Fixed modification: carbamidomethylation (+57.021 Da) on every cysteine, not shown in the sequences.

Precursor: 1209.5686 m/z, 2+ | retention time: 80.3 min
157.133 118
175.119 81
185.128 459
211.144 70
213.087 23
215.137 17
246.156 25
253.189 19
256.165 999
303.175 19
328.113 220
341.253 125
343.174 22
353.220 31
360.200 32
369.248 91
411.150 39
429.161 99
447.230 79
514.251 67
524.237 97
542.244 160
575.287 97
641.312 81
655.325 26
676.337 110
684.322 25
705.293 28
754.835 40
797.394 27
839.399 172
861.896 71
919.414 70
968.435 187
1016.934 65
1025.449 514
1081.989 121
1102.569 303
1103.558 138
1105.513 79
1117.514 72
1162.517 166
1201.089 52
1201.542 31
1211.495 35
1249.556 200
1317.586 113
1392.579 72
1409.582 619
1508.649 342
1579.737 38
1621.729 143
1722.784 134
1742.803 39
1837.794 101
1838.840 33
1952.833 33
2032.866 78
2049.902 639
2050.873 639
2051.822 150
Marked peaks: 157.133 a(2), 175.119 y(1), 185.128 b(2), 211.144 internal-LP, 213.087 internal-PD, 215.137 internal-TL, 246.156 y(2), 256.165 b(3), 328.113 internal-PDD, 341.253 a(4), 343.174 y(3)-NH3, 353.220 internal-AALP, 360.200 y(3), 369.248 b(4), 429.161 internal-PDDT, 447.230 y(4), 542.244 internal-PDDTL, 575.287 y(5), 641.312 internal-PDDTLV, 676.337 y(6), 705.293 y(12)++, 754.835 y(13)++, 797.394 b(8), 839.399 y(7), 861.896 y(15)++, 919.414 y(16)++, 968.435 y(8), 1016.934 y(18)-NH3++, 1025.449 y(18)++, 1081.989 y(19)++, 1105.513 y(9), 1117.514 y(20)++, 1162.517 y(10), 1249.556 y(11), 1409.582 y(12), 1508.649 y(13), 1579.737 b(15), 1621.729 y(14), 1722.784 y(15), 1742.803 b(16), 1837.794 y(16), 1952.833 y(17), 2032.866 y(18)-NH3, 2049.902 y(18)
Best hit: LAALPDDTLVCSGHEYTQSNAR - very strong
Modified residues: only the fixed ones
Calculated monoisotopic mass: 2417.1281 Da
Precursor error: -2.3 ppm
Explained intensity: 79%
Bond coverage: 20 of 21
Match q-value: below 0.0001
Source protein: Hydroxyacylglutathione hydrolase (gloB, Q5LNN5)
Neutral mass: 2417.123 Da

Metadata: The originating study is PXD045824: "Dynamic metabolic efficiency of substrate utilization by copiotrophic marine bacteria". Organisms in this study: Alteromonas macleodii and Ruegeria pomeroyi DSS-3. Recorded for this sample: strain: DSS-3; material: cells; medium: acetate. Proteins were digested with trypsin. The mass spectrometer used for acquisition was Orbitrap Fusion.